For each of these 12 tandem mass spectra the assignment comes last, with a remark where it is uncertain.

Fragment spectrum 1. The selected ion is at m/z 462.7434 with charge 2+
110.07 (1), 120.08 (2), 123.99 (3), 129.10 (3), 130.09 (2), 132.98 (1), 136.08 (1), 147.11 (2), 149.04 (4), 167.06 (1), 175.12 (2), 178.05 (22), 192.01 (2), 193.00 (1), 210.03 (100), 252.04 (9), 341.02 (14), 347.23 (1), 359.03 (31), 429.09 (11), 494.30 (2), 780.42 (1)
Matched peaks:
m/z 120.08: Imm-F
m/z 129.10: y1-H2O
m/z 130.09: y1-NH3
m/z 147.11: y1
m/z 347.23: y3
m/z 494.30: y4
m/z 780.42: y7
Likeliest peptide: GSGTQFSLK (confidence 0.90)
Mods: none | Error: +1.1 ppm | Share of listed intensity explained: 6% | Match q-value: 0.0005 | Order not fixed by the main ion series: G1-S2, G3-Q5, S7-L8

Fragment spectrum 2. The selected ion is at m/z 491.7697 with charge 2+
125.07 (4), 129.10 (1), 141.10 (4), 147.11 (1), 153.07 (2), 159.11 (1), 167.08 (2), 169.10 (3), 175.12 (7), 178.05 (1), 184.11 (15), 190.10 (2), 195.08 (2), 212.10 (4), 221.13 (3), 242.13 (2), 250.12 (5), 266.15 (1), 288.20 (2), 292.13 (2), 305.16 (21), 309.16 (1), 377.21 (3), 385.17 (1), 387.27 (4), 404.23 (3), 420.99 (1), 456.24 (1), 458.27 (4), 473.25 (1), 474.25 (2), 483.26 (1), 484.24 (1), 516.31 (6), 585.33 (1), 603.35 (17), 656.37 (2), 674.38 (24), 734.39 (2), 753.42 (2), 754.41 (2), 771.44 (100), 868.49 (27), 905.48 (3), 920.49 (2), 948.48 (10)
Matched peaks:
m/z 141.10: internal PA-CO
m/z 169.10: internal PA
m/z 175.12: y1
m/z 184.11: a2
m/z 195.08: b2-NH3
m/z 212.10: b2
m/z 266.15: internal PPA
m/z 288.20: y2
m/z 292.13: b3-NH3
m/z 309.16: b3
m/z 377.21: y7-H2O^2
m/z 385.17: internal PASE
m/z 387.27: y3
m/z 483.26: p-NH3^2
m/z 484.24: internal PASEV
m/z 516.31: y4
m/z 585.33: y5-H2O
m/z 603.35: y5
m/z 656.37: y6-H2O
m/z 674.38: y6
m/z 753.42: y7-H2O
m/z 754.41: y7-NH3
m/z 771.44: y7
m/z 868.49: y8
Likeliest peptide: NPPASEVLR (confidence 0.99)
Mods: none | Error: +0.5 ppm | Share of listed intensity explained: 76% | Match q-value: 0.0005 | Taxon: Homo sapiens | Order not fixed by the main ion series: none

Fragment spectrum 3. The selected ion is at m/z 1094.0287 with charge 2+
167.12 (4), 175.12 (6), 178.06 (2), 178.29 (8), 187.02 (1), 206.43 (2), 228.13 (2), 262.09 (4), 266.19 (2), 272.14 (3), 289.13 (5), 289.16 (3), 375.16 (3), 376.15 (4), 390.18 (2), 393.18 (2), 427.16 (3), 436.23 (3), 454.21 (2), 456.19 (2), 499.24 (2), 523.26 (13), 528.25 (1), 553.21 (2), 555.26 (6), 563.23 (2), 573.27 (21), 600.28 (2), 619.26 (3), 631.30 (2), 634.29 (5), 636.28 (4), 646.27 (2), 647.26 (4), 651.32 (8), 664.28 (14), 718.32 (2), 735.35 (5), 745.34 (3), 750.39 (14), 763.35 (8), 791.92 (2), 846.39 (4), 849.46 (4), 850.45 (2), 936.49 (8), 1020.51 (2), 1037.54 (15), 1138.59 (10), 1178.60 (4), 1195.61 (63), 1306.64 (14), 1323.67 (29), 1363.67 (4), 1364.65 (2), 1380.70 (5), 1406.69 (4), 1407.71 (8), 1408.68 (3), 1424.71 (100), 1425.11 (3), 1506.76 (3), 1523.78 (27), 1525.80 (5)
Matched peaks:
m/z 175.12: y1
m/z 228.13: internal VQ
m/z 262.09: internal TC[+57.0215]
m/z 272.14: y2-NH3
m/z 289.13: internal C[+57.0215]K
m/z 289.16: y2
m/z 376.15: b3
m/z 390.18: internal TC[+57.0215]K
m/z 436.23: y3
m/z 523.26: y4
m/z 634.29: y5-NH3
m/z 636.28: a5
m/z 646.27: b5-H2O
m/z 647.26: b5-NH3
m/z 651.32: y5
m/z 664.28: b5
m/z 735.35: a6
m/z 745.34: b6-H2O
m/z 750.39: y6
m/z 763.35: b6
m/z 846.39: b7-H2O
m/z 849.46: y7
m/z 936.49: y8
m/z 1020.51: y9-NH3
m/z 1037.54: y9
m/z 1138.59: y10
m/z 1195.61: y11
m/z 1306.64: y12-NH3
m/z 1323.67: y12
m/z 1406.69: y13-H2O
m/z 1424.71: y13
m/z 1506.76: y14-NH3
m/z 1523.78: y14
Likeliest peptide: [-18.0106]-EYTC[+57.0215]KVTQGTTSVVQSFNR (confidence 0.55)

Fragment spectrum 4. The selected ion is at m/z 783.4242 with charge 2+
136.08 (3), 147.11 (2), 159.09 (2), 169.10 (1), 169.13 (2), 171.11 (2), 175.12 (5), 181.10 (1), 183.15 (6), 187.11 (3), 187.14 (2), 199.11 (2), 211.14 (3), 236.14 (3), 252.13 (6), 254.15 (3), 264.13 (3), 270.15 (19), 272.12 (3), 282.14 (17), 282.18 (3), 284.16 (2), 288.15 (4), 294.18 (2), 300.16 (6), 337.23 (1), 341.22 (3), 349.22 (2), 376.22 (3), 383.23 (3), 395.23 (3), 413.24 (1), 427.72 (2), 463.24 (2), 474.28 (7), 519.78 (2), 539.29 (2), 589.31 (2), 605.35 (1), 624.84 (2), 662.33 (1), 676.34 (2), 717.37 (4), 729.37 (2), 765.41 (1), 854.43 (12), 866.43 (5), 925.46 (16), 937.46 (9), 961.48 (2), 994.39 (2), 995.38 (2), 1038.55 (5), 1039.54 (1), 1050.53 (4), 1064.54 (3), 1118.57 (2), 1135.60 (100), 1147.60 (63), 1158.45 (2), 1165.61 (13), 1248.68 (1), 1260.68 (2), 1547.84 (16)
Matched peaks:
m/z 159.09: Imm-W
m/z 169.10: b2-H2O
m/z 175.12: y1
m/z 187.11: b2
m/z 270.15: b3-H2O
m/z 288.15: b3
m/z 383.23: b4-H2O
m/z 427.72: y6^2
m/z 474.28: y3
m/z 589.31: y4
m/z 717.37: y5
m/z 854.43: y6
m/z 937.46: y7-H2O
m/z 1147.60: y9-H2O
m/z 1165.61: y9
m/z 1260.68: y10-H2O
Likeliest peptide: VSTLPITHQDWLR (confidence 0.99)
Mods: none | Error: -1.5 ppm | Share of listed intensity explained: 36% | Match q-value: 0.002 | Order not fixed by the main ion series: V1-S2, P5-T7, W11-L12

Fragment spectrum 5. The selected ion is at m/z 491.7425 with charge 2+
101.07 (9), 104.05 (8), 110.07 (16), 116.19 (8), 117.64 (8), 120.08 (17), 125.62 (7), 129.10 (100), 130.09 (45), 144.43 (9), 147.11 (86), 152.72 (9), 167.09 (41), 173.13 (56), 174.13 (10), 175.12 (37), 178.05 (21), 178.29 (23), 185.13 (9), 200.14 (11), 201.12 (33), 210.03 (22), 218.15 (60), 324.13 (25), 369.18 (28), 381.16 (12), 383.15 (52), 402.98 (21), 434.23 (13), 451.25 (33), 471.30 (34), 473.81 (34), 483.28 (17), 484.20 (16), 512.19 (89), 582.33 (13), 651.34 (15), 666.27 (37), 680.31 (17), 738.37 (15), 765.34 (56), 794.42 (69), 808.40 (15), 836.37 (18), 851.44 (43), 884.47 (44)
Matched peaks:
m/z 104.05: Imm-M
m/z 110.07: Imm-H
m/z 129.10: y1-H2O
m/z 130.09: y1-NH3
m/z 147.11: y1
m/z 200.14: y2-H2O
m/z 201.12: y2-NH3
m/z 218.15: y2
m/z 324.13: internal H[+57.0215]E
m/z 383.15: b3
m/z 471.30: y5
m/z 484.20: a4
m/z 512.19: b4
m/z 582.33: y6-H2O
m/z 666.27: b6
m/z 765.34: b7
m/z 794.42: y7
m/z 836.37: b8
m/z 851.44: y8
Likeliest peptide: MGH[+57.0215]EPGVAK (confidence 0.75)

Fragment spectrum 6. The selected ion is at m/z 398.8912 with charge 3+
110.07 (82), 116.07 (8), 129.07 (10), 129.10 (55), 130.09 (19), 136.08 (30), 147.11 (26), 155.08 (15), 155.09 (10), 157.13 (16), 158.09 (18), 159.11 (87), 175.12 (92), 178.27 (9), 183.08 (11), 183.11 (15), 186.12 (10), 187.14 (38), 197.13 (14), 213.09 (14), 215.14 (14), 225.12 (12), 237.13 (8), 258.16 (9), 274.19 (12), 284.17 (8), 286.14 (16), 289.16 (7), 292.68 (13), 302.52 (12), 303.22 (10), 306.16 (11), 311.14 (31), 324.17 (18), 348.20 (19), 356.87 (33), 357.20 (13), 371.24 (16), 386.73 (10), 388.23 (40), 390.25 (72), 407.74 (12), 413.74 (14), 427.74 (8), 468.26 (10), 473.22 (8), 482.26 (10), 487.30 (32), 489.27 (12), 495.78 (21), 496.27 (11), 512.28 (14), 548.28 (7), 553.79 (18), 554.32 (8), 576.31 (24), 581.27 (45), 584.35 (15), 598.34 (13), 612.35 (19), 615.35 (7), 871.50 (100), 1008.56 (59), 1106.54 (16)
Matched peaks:
m/z 110.07: Imm-H
m/z 158.09: y1-NH3
m/z 159.11: a2
m/z 175.12: y1
m/z 197.13: internal LE[-18.0106]-CO
m/z 225.12: internal LE[-18.0106]
m/z 237.13: internal VH
m/z 303.22: y2
m/z 306.16: b3-H2O
m/z 324.17: b3
m/z 390.25: y3
m/z 427.74: y7-NH3^2
m/z 482.26: internal ELE[-18.0106]K
m/z 495.78: y8-H2O^2
m/z 496.27: y8-NH3^2
m/z 548.28: b5-H2O
m/z 554.32: y9^2
m/z 612.35: y5-NH3
m/z 871.50: y7
m/z 1008.56: y8
Likeliest peptide: SVHELE[-18.0106]KSKR (confidence 0.45) / SVHE[-18.0106]LEKSKR (confidence 0.45)
Positional isomers that this scan does not fully resolve.

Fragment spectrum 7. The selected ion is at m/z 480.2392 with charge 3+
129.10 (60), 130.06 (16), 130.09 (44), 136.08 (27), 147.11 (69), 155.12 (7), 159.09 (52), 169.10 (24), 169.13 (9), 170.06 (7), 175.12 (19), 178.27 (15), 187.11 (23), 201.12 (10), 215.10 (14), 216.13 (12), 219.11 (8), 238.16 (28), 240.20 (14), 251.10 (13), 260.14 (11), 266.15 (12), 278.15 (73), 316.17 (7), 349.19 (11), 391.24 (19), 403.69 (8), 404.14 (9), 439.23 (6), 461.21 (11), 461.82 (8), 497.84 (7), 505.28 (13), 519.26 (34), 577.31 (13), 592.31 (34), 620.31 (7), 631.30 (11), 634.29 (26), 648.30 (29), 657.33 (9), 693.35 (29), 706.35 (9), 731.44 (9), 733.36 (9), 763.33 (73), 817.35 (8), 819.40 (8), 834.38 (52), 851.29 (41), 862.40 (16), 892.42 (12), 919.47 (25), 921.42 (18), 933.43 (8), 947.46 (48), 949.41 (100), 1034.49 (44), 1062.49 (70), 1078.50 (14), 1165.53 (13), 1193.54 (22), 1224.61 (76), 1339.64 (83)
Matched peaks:
m/z 129.10: y1-H2O
m/z 130.09: y1-NH3
m/z 136.08: Imm-Y
m/z 147.11: y1
m/z 159.09: Imm-W
m/z 187.11: a2
m/z 215.10: b2
m/z 260.14: y2-H2O
m/z 278.15: y2
m/z 391.24: y3
m/z 519.26: internal YK[+42.0106]AN
m/z 577.31: y4
m/z 706.35: y5
m/z 733.36: b6
m/z 862.40: b7
m/z 1224.61: y9
m/z 1339.64: y10
Likeliest peptide: VDYK[+42.0106]ANEWLMK (confidence 0.60) / [+42.0106]-VDYKANEWLMK (confidence 0.10)
Positional isomers that this scan does not fully resolve.

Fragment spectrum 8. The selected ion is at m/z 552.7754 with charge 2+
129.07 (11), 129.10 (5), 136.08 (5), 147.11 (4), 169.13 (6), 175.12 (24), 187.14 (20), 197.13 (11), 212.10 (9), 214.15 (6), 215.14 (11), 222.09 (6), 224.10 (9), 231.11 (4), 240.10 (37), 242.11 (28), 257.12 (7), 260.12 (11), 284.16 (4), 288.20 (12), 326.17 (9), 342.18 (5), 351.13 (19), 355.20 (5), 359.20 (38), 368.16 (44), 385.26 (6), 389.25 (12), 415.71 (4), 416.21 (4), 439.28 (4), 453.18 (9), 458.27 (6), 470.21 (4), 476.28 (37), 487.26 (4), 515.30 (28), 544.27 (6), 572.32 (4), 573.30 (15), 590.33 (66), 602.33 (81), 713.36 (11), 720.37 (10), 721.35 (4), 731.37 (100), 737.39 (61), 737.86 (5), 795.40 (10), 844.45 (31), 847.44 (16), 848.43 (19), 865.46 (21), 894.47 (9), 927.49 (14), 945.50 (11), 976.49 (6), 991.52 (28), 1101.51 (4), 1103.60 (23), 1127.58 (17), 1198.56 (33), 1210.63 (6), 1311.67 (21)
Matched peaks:
m/z 175.12: y1
m/z 212.10: a2
m/z 222.09: b2-H2O
m/z 240.10: b2
m/z 288.20: y2
m/z 351.13: b3-NH3
m/z 368.16: b3
m/z 389.25: y3
m/z 458.27: y4-H2O
m/z 476.28: y4
m/z 544.27: p-NH3^2
m/z 572.32: y5-H2O
m/z 573.30: y5-NH3
m/z 590.33: y5
m/z 720.37: y6-NH3
m/z 737.39: y6
m/z 847.44: y7-H2O
m/z 848.43: y7-NH3
m/z 865.46: y7
m/z 976.49: y8-NH3
Likeliest peptide: [-18.0106]-EQQFNSTIR (confidence 0.75)

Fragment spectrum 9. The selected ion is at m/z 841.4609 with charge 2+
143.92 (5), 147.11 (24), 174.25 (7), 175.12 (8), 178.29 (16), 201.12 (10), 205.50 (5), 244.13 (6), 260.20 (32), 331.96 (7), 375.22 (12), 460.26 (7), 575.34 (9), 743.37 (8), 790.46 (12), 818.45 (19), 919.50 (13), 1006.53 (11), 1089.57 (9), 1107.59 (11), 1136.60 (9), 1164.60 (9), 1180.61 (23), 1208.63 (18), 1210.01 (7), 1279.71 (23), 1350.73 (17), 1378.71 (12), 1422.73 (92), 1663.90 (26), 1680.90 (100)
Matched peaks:
m/z 147.11: y1
m/z 201.12: internal IS
m/z 244.13: internal SK[+27.9949]
m/z 260.20: y2
m/z 375.22: y3
m/z 460.26: b8^2
m/z 575.34: y5
m/z 790.46: a7
m/z 818.45: b7
m/z 919.50: b8
m/z 1006.53: b9
m/z 1089.57: b10-H2O
m/z 1107.59: b10
m/z 1208.63: b11
m/z 1422.73: b13
Likeliest peptide: GRFTISK[+27.9949]TSTTVDLK (confidence 0.90)
Mods: formylation on K7 | Error: +1.5 ppm | Share of listed intensity explained: 50% | Order not fixed by the main ion series: G1-K7

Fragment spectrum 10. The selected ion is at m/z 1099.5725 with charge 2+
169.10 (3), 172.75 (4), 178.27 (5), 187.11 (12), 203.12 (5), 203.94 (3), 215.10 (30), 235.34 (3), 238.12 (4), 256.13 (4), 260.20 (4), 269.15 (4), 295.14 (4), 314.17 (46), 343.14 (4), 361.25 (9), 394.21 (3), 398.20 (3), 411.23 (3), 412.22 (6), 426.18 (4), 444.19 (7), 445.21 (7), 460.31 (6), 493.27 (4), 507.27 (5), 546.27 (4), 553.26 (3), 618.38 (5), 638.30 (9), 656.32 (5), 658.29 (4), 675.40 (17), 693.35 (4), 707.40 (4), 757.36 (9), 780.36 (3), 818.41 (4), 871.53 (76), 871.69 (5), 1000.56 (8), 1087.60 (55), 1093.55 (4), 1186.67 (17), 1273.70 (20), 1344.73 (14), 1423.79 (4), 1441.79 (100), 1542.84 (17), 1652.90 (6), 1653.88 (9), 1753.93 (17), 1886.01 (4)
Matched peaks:
m/z 169.10: internal PA
m/z 187.11: a2
m/z 215.10: b2
m/z 238.12: internal PAS-H2O
m/z 256.13: internal PAS
m/z 260.20: y2
m/z 314.17: b3
m/z 361.25: y3
m/z 412.22: internal PVGGT
m/z 444.19: internal MT[-18.0106]QT
m/z 445.21: b4
m/z 460.31: y4
m/z 618.38: y6
m/z 638.30: b6-H2O
m/z 675.40: y7
m/z 757.36: b7
m/z 871.53: y9
m/z 1000.56: y10
m/z 1087.60: y11
m/z 1186.67: y12
m/z 1273.70: y13
m/z 1344.73: y14
m/z 1423.79: y15-H2O
m/z 1441.79: y15
m/z 1542.84: y16
m/z 1652.90: y17-H2O
m/z 1653.88: y17-NH3
m/z 1753.93: y18
Likeliest peptide: DVVMT[-18.0106]QTPASVSEPVGGTVTIK (confidence 0.90)
Mods: dehydration on T5 | Error: +0.2 ppm | Share of listed intensity explained: 84% | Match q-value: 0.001 | Order not fixed by the main ion series: D1-V2, T5-Q6, P14-V15, G17-T18, I21-K22

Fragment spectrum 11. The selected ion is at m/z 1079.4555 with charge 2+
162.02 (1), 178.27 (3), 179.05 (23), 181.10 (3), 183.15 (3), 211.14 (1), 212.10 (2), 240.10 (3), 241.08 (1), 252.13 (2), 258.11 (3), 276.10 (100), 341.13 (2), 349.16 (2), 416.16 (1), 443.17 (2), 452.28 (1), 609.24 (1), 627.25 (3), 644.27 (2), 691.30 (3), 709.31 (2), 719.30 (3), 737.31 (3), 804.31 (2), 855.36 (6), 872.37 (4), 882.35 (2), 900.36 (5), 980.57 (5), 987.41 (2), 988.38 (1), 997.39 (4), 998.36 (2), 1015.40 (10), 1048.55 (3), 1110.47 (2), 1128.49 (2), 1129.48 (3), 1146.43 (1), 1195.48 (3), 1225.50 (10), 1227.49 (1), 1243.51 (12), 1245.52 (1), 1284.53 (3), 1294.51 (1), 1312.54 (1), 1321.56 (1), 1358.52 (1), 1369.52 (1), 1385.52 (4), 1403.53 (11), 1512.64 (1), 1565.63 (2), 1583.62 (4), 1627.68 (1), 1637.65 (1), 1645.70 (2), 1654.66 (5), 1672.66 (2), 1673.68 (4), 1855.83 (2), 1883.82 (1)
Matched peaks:
m/z 179.05: y1
m/z 183.15: internal PI-CO
m/z 211.14: internal PI
m/z 212.10: internal PN
m/z 240.10: b2-H2O
m/z 241.08: b2-NH3
m/z 258.11: b2
m/z 276.10: y2
m/z 349.16: internal PNH
m/z 416.16: internal HYD
m/z 627.25: internal PNHYD
m/z 719.30: b6-H2O
m/z 872.37: a7
m/z 882.35: b7-H2O
m/z 900.36: b7
m/z 997.39: b8-H2O
m/z 998.36: b8-NH3
m/z 1015.40: b8
m/z 1110.47: b9-H2O
m/z 1128.49: b9
m/z 1225.50: b10-H2O
m/z 1243.51: b10
m/z 1385.52: b11-H2O
m/z 1403.53: b11
m/z 1583.62: b13-H2O
m/z 1654.66: b14-H2O
m/z 1672.66: b14
Likeliest peptide: EQMPNHYDLDC[+57.0215]PTAPIPC[+57.0215] (confidence 0.99)
Mods: carbamidomethylation on C11 and carbamidomethylation on C18 | Error: -0.0 ppm | Share of listed intensity explained: 75% | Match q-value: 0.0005 | Order not fixed by the main ion series: E1-Q2, M3-Y7, P12-A14, P15-I16

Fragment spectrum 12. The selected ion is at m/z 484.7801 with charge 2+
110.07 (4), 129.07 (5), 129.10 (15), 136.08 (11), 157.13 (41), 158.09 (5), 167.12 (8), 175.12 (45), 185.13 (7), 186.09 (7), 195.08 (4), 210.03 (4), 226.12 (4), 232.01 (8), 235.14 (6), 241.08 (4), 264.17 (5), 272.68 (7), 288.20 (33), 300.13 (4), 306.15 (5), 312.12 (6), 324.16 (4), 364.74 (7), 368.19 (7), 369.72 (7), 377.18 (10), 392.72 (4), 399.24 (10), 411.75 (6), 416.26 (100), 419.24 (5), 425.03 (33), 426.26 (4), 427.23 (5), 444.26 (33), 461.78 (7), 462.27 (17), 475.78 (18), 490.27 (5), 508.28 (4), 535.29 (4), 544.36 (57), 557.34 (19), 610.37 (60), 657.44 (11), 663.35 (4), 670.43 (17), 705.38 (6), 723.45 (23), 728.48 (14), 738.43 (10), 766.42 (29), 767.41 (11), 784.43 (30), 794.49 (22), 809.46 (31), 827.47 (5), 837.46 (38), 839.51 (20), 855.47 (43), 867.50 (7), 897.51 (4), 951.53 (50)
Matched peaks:
m/z 158.09: y1-NH3
m/z 175.12: y1
m/z 241.08: b2
m/z 264.17: y4-NH3^2
m/z 272.68: y4^2
m/z 288.20: y2
m/z 312.12: b3
m/z 364.74: y6^2
m/z 399.24: y3-NH3
m/z 411.75: y7-NH3^2
m/z 416.26: y3
m/z 475.78: p-H2O^2
m/z 535.29: b5-H2O
m/z 544.36: y4
m/z 657.44: y5
m/z 663.35: b6-H2O
m/z 728.48: y6
m/z 839.51: y7
Likeliest peptide: EE[-18.0106]AIKQLR (confidence 0.65) / E[-18.0106]EAIKQLR (confidence 0.25)
Positional isomers that this scan does not fully resolve.

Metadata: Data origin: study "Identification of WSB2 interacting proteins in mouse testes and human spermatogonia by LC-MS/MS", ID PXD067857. Species in the dataset: Homo sapiens and Mus musculus. Proteins were subjected to digestion with trypsin. Instrument | Orbitrap Fusion Lumos. Note that fragments of known charge are reported as if singly charged.